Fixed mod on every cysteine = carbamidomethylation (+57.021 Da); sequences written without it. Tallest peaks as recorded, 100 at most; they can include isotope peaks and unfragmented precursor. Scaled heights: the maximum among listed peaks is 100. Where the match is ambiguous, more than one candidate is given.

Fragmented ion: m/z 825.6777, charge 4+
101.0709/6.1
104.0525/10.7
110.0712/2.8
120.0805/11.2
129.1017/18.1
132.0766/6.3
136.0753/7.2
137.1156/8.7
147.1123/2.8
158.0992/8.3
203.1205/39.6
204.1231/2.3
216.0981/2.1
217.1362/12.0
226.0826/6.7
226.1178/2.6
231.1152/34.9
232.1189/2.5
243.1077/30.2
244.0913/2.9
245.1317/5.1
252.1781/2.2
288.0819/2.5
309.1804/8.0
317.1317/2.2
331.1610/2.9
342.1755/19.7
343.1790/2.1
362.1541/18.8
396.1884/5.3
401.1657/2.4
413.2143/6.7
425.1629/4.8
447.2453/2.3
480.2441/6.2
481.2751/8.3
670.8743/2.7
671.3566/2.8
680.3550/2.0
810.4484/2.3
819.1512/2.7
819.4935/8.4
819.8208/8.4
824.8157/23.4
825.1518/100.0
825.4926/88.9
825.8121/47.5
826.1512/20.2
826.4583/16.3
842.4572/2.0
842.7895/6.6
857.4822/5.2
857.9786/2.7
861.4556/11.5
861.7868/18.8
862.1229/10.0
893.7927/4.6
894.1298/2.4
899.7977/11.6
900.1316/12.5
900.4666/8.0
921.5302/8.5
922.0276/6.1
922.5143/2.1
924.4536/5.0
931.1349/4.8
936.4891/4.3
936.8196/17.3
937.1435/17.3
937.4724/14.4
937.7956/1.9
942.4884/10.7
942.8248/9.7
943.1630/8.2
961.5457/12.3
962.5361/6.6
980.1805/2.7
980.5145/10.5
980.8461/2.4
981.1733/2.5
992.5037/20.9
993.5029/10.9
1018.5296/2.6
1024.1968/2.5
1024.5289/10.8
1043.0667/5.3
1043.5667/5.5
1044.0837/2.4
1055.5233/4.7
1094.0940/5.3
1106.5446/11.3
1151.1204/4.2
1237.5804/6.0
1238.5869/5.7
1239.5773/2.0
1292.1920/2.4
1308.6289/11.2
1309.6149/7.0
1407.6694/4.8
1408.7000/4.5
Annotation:
* 147.11 = y1 +K
* 961.55 = y8
* 481.28 = y8++
* 857.48 = y15++
* 921.53 = y16++ +K
* 1043.07 = y19++ +GAD
* 842.46 = y23+++
* 861.46 = y24+++ +G
* 899.80 = y25+++ +D
* 942.49 = y26+++ +Q
* 980.18 = y27+++ +I
* 231.12 = b2 +MV
* 362.15 = b3 +M
* 129.10 = y1-H2O
* 1024.53 = b19-H2O++
* 203.12 = a2
* 244.09 = int GAD
* 101.07 = imm Q
* 104.05 = imm M
* 136.08 = imm Y
* 204.12 = a2 iso1
* 232.12 = b2 iso1
* 857.98 = y15++ iso1
* 861.79 = y24+++ iso1
* 862.12 = y24+++ iso2
* 900.13 = y25+++ iso1
* 900.47 = y25+++ iso2
* 922.03 = y16++ iso1
* 942.82 = y26+++ iso1
* 943.16 = y26+++ iso2
* 1043.57 = y19++ iso1
Leading candidate: MVMIQDGPQNTGADKPLRITGDPYKVQQAK
P(correct): 0.90
Modifications: none; Elemental formula: C142H235N41O45S2; Precursor mass error: +0.4 ppm; Intensity explained: 31%; From protein: Far upstream element-binding protein 1 (FUBP1, Q96AE4); Taxon: Homo sapiens

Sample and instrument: Biological source: Homo sapiens. The sample: material: cell lysate; method: SILAC, Q Exactive; silac pair: MCF-10A vs MCF-7. Proteolysis was carried out with trypsin. Fragmentation method: HCD.